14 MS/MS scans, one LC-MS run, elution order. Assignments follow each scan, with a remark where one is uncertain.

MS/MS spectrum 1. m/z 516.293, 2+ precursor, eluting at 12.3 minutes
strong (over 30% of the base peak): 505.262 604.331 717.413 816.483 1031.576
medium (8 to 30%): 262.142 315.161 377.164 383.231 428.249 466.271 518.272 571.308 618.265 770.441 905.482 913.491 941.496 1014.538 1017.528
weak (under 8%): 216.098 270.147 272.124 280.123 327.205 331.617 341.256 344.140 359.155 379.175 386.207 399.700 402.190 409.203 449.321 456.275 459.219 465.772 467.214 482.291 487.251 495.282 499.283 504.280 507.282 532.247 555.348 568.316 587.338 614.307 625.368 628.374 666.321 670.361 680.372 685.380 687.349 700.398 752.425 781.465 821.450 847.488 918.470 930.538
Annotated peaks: y2+ +DK (262.142), y3+ +D (377.164), y4+ +K (505.262), y5+ +V (604.331), y6+ +L (717.413), y7+ +V (816.483), y8+ +N (930.538), y8++ (465.772), b2+ +TN (216.098), b3+ +V (315.161), b4+ +L (428.249), b7+ +VKD (770.441), y3-H2O+ (359.155), y4-H2O+ (487.251), y6-NH3+ (700.398), y8-NH3+ (913.491), b7-H2O+ (752.425), p-H2O++ (507.282), p+ (1031.576), int. NVL (327.205), int. LVK (341.256)
First choice: TNVLVKDDK
ID confidence: 0.99
Close rivals: none found

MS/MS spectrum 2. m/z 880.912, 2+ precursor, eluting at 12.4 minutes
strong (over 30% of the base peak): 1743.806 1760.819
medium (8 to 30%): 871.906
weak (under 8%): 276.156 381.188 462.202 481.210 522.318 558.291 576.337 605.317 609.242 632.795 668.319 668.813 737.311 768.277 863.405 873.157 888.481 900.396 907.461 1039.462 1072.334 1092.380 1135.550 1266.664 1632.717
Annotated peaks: y2+ +EK (276.156), y5+ +KTA (576.337), y10+ (1135.550), y11++ +E (632.795), y12++ +A (668.319), b7-H2O+ (737.311), p-H2O++ (871.906), p+ (1760.819)
First choice: QPAEAEEVSEDKTAEK
ID confidence: 0.90
Close rivals: none found

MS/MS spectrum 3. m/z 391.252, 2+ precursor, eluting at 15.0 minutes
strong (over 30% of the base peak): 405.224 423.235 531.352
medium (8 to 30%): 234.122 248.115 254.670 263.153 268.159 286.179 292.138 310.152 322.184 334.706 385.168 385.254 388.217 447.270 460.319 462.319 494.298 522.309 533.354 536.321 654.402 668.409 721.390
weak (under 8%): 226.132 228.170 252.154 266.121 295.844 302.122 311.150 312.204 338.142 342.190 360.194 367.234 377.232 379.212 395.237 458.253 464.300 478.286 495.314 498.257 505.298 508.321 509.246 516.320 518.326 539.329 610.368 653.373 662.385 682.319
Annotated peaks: y4+ (460.319), y5+ +A (531.352), y6+ +H (668.409), y6++ (334.706), b3+ +LHA (322.184), b4+ +T (423.235), b5+ +L (536.321), y2-H2O+ (228.170), b4-H2O+ (405.224), a4+ (395.237), a5+ (508.321), int. HAT-H2O (292.138), int. HAT (310.152)
First choice: LHATLVK
ID confidence: 0.99
Close rivals: none found

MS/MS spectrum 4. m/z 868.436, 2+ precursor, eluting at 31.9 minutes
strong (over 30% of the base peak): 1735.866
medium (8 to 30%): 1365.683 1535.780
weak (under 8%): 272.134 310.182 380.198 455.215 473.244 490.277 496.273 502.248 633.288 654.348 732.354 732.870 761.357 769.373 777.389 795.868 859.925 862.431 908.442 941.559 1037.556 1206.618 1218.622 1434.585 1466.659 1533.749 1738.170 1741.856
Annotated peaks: y2+ +YK (310.182), y4+ +SV (496.273), y6+ +GT (654.348), y8+ +HA (862.431), y11+ +NEI (1218.622), y12+ +F (1365.683), y13++ +V (732.870), y14+ +A (1535.780), b7+ (761.357), p-NH3++ (859.925), p+ (1735.866)
First choice: AEAVFNEIHAGTSVYK
ID confidence: 0.99
Close rivals: none found

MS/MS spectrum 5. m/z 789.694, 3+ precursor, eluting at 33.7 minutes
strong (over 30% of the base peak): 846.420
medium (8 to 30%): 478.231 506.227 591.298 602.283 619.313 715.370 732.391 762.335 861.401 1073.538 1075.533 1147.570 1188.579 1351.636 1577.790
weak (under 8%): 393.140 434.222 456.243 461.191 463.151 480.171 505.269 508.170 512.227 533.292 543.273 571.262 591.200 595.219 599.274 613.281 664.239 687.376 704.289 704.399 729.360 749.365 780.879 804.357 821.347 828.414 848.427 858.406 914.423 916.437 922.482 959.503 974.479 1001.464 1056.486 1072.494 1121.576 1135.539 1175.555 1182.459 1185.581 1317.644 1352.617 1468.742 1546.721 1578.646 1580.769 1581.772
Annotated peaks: y6+ (729.360), y8+ +GQ (914.423), y9+ +S (1001.464), y10+ +A (1072.494), y11+ +L (1185.581), b5+ (595.219), b11+ (1182.459), y4-NH3+ (478.231), b6-H2O+ (664.239)
First choice: ADYNMSVGQSELASGQAYYNAK
ID confidence: 0.90
Close rivals: none found
Looks chimeric with: IIYDNIPTDVEASK, 2+, precursor 789.41. Ions: y4+ (434.222), y5+ (533.292), b6+ (732.391), y7+ (749.365), y8+ (846.420), y9+ (959.503), y10+ (1073.538), y12+ (1351.636)

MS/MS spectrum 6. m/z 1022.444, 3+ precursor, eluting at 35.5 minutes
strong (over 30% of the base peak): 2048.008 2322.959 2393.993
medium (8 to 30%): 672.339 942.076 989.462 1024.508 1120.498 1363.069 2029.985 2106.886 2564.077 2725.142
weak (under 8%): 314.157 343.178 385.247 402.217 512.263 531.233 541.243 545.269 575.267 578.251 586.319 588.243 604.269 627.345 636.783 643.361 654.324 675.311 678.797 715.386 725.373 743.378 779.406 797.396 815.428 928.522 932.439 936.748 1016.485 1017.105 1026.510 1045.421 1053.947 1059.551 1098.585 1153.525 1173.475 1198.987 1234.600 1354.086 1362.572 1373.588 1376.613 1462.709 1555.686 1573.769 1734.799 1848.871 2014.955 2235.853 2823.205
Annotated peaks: y4+ (512.263), y9+ (1045.421), y10+ +Q (1173.475), y11++ +V (636.783), y12+ +T (1373.588), y18+ (2106.886), y18++ (1053.947), y20+ +SE (2322.959), y23+ +GIA (2564.077), y24++ +C(+57.02) (1362.572), y25+ +V (2823.205), b6+ (672.339), b7+ +A (743.378), b5-H2O+ (541.243), b6-H2O+ (654.324), b7-H2O+ (725.373), a7+ (715.386)
First choice: EIVC(+57.02)GIASEENDDFITVQGSDNC(+57.02)HNNK
ID confidence: 0.90
Close rivals: none found

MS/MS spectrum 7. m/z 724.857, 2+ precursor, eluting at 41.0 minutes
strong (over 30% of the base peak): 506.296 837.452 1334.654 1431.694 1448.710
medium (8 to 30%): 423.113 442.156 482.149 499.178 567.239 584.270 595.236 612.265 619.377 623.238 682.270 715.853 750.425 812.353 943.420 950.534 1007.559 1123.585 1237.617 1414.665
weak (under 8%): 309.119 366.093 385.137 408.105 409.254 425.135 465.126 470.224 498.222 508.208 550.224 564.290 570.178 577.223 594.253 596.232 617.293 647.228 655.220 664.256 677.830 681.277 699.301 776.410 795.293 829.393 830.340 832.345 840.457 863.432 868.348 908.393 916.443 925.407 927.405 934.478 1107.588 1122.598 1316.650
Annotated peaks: y4+ (506.296), y5+ +I (619.377), y6+ +M (750.425), y7+ +S (837.452), y8+ +I (950.534), y9+ +G (1007.559), y10+ +D (1122.598), y11+ +D (1237.617), y12+ +P (1334.654), b4+ (442.156), b5+ +G (499.178), b6+ +I (612.265), b7+ +S (699.301), b8+ +M (830.340), b9+ +I (943.420), y12-H2O+ (1316.650), b3-H2O+ (309.119), b4-NH3+ (425.135), b5-NH3+ (482.149), b6-H2O+ (594.253), b6-NH3+ (595.236), b7-H2O+ (681.277), b7-NH3+ (682.270), b9-H2O+ (925.407), a6+ (584.270), p-H2O++ (715.853), p+ (1448.710), int. PDDG (385.137), int. PDDGI (498.222)
First choice: NPDDGISMIPYVK
ID confidence: 0.99
Close rivals: none found

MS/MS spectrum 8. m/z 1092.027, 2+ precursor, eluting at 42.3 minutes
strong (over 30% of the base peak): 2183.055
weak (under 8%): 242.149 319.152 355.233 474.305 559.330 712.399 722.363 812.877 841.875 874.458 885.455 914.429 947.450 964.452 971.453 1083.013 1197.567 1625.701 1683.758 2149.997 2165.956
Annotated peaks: y6+ (722.363), y13++ (812.877), y16++ +IFG (971.453), b2+ +QL (242.149), b3+ +I (355.233), b5+ +FG (559.330), p-H2O++ (1083.013), p+ (2183.055)
First choice: QLIFGPTYNYTYTNTMQK
ID confidence: 0.60
Close rivals: another sequence or form [0.40]

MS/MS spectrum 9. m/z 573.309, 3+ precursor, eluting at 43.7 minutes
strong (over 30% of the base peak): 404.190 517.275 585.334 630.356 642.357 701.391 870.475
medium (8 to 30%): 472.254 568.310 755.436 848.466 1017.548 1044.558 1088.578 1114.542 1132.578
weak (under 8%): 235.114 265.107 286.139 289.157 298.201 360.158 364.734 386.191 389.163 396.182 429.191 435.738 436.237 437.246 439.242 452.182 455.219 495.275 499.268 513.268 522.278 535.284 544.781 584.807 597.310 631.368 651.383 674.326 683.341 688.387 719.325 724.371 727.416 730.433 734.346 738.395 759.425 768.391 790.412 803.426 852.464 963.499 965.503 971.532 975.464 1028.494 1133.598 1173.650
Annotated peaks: y2+ +NR (289.157), y3+ +D (404.190), y4+ +L (517.275), y5+ +L (630.356), y6+ +A (701.391), y7+ +F (848.466), y8+ +D (963.499), y10+ +GL (1133.598), b4+ (472.254), b5+ +I (585.334), b6+ +G (642.357), b7+ +L (755.436), b8+ +D (870.475), b8++ (435.738), b9+ +F (1017.548), b10+ +A (1088.578), b10++ (544.781), y4-H2O+ (499.268), b4-NH3+ (455.219), b5-NH3+ (568.310), b8-H2O+ (852.464), int. GLD (286.139)
First choice: KQTNIGLDFALLDNR
ID confidence: 0.50
Close rivals: KQTNLGLDFALLDNR [0.50]

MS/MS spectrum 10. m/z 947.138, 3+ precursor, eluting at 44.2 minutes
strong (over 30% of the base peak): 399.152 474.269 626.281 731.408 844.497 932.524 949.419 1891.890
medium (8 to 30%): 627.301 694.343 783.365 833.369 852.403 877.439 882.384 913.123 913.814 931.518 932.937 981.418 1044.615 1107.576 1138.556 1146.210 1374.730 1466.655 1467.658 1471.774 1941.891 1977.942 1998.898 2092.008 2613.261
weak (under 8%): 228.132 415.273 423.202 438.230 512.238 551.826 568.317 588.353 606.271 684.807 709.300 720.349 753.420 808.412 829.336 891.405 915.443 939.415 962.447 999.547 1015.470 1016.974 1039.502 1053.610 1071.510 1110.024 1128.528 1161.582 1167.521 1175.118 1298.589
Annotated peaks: y4+ (474.269), y7+ +GSL (731.408), y8+ +I (844.497), y9+ +S (931.518), y10+ +L (1044.615), y23++ (1107.576), b2+ +NI (228.132), b6+ (626.281), b9+ +PES (939.415), b15+ (1466.655), b20-NH3+ (1891.890), b21-H2O+ (1977.942), b22-NH3+ (2092.008), int. PDAD (399.152), b15+ iso1 (1467.658)
First choice: NIPDADPESGLGSNVGSQGLSIGSLPTTR
ID confidence: 0.90
Close rivals: none found

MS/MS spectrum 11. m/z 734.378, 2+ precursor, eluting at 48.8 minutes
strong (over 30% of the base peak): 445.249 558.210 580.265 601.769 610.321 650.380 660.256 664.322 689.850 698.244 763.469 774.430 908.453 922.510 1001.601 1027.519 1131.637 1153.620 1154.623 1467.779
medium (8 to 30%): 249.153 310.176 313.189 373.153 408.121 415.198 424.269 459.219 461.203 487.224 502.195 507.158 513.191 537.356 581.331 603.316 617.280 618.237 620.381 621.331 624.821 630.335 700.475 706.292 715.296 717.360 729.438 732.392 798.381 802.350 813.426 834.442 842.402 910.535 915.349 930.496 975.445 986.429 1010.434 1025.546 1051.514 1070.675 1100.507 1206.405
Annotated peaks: y2+ +YK (310.176), y5+ +NLL (650.380), y6+ +L (763.469), y7+ +F (910.535), y9+ +QD (1153.620), b5+ (558.210), y11-H2O++ (689.850), y9+ iso1 (1154.623)
First choice: ANEQDFLNLLYK
ID confidence: 0.90
Close rivals: none found

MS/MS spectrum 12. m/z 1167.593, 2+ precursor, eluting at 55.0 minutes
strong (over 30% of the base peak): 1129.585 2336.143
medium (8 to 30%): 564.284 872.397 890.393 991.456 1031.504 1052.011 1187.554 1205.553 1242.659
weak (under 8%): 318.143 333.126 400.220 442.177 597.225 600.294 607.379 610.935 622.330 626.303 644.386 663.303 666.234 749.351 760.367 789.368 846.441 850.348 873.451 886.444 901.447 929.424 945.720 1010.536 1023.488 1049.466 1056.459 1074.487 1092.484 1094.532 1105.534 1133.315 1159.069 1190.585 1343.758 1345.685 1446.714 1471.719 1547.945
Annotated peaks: y6+ (644.386), y8+ +SD (846.441), y11+ +PSV (1129.585), y12+ +L (1242.659), b7+ (890.393), b8+ +T (991.456), b9+ +T (1092.484), b10+ +L (1205.553), b3-H2O+ (318.143), b7-H2O+ (872.397), b9-H2O+ (1074.487), b10-H2O+ (1187.554), p-NH3++ (1159.069)
First choice: TFSLDYYTTLPSVSDPMGVIK
ID confidence: 0.90
Close rivals: none found

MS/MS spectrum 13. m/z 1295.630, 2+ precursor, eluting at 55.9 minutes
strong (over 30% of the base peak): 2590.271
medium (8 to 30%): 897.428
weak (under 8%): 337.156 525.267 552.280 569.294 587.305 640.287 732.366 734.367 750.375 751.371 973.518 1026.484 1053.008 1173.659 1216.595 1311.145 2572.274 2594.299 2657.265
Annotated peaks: y9+ (1026.484), y13++ (734.367), y18++ (1053.008), b6+ (587.305), b7+ +Y (750.375), b8+ +F (897.428), b6-H2O+ (569.294), b7-H2O+ (732.366), p+ (2590.271)
First choice: EVSGITYFPETNIIYTLEDSGNK
ID confidence: 0.90
Close rivals: none found

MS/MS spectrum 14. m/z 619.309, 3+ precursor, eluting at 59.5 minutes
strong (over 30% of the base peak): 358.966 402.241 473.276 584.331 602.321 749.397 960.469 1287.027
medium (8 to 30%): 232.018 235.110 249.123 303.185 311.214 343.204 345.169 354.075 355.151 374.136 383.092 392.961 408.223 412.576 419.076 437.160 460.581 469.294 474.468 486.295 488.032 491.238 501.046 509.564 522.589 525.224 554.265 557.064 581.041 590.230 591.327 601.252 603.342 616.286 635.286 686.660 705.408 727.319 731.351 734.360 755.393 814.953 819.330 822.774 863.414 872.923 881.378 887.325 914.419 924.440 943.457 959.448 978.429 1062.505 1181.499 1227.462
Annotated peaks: y3+ +VQR (402.241), y4+ +A (473.276), y5+ +E (602.321), y6+ +F (749.397), b8+ (960.469), y14-NH3++ (863.414), b5-H2O+ (584.331), b8-NH3+ (943.457)
First choice: LIDFLDENFFEAVQR
ID confidence: 0.90
Close rivals: none found

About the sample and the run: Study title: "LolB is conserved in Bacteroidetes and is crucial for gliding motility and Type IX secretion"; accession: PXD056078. The biological source of the sample is Flavobacterium johnsoniae. Cleavage enzyme: trypsin. Measurements were performed with timsTOF Pro as the instrument.